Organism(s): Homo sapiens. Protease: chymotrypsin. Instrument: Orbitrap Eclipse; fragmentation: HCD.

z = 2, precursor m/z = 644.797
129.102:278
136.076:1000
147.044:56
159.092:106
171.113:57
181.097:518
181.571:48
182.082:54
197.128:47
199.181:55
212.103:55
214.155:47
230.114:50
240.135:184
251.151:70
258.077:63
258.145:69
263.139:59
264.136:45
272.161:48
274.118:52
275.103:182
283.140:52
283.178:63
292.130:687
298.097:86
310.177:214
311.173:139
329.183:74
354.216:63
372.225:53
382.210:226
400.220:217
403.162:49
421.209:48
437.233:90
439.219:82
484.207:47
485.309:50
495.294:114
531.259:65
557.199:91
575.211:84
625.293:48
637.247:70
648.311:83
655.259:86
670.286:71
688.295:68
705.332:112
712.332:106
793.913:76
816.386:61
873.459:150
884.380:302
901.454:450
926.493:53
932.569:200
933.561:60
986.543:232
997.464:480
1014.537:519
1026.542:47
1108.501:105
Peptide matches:
- YQIGDSWEKY, probability 99%
Modifications: none; Calculated mass: 1287.5772 Da; Explained intensity: 40%; Protein match: Fibronectin (FN1, P02751); Protein positions: 570-579; Organism: Homo sapiens; Precursor neutral mass: 1287.579 Da; Stretches of unproven order: Y1-Q2, G4-D5
Peaks accounted for: 136.076 immonium Y, 159.092 immonium W, 182.082 y1, 264.136 a2, 274.118 b2-H2O, 275.103 b2-NH3, 292.130 b2, 310.177 y2, 403.162 internal-SWE, 421.209 y3-H2O, 439.219 y3, 531.259 internal-SWEK, 625.293 y4, 712.332 y5, 884.380 y7, 997.464 y8, 1108.501 y9-NH3